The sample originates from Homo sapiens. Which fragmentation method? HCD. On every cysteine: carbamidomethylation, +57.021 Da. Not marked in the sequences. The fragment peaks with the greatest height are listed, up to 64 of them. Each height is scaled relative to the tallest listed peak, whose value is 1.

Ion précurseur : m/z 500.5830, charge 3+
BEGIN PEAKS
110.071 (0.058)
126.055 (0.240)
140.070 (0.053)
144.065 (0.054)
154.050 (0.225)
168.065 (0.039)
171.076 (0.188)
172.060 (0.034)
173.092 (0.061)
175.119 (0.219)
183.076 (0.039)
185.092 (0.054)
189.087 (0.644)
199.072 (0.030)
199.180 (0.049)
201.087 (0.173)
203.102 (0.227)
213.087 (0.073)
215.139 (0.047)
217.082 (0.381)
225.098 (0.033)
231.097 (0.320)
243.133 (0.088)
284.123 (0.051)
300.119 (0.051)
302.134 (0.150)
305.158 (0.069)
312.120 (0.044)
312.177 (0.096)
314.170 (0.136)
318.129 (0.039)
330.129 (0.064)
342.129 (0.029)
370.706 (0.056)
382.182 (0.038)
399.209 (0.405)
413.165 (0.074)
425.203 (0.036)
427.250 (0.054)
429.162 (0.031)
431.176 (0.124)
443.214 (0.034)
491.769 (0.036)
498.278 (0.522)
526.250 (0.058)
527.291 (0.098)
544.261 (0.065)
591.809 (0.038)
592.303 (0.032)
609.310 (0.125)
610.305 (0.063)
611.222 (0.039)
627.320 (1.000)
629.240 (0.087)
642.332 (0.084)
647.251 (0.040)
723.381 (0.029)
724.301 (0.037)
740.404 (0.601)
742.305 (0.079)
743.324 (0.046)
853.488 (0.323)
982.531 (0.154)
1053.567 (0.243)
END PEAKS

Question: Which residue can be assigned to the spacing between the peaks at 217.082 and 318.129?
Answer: It works out to 101.047, which fits threonine (T) (residue mass 101.048).

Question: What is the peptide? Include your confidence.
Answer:
1. SETEAELIEVSHR, very strong

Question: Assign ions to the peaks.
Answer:
110.071,immonium H
173.092,int(EA-CO)
175.119,y1
183.076,int(EA-H2O)
189.087,a2
199.072,b2-H2O
201.087,int(EA)
203.102,int(ET-CO)
213.087,int(ET-H2O)
215.139,int(EL-CO)
217.082,b2
225.098,int(SH)
231.097,int(ET)
243.133,int(EL)
284.123,int(TEA-H2O)
300.119,b3-H2O
302.134,int(TEA)
305.158,y5-H2O(2+)
312.120,int(EAE-H2O)
312.177,y2
314.170,int(AEL)
318.129,b3
330.129,int(EAE)
370.706,y6(2+)
382.182,y3-NH3
399.209,y3
427.250,y7(2+)
429.162,b4-H2O
431.176,int(ETEA)
443.214,int(EAEL)
491.769,y8(2+)
498.278,y4
527.291,y9(2+)
591.809,y10(2+)
609.310,y5-H2O
627.320,y5
629.240,b6-H2O
642.332,y11(2+)
647.251,b6
723.381,y6-NH3
740.404,y6
853.488,y7
982.531,y8
1053.567,y9

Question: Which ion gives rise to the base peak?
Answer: m/z 627.320 is assigned as y5, that is, the last 5 residues (EVSHR), charge 1+.

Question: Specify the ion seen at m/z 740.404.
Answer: That peak, m/z 740.404, is y6: the last 6 residues (IEVSHR), charge 1+.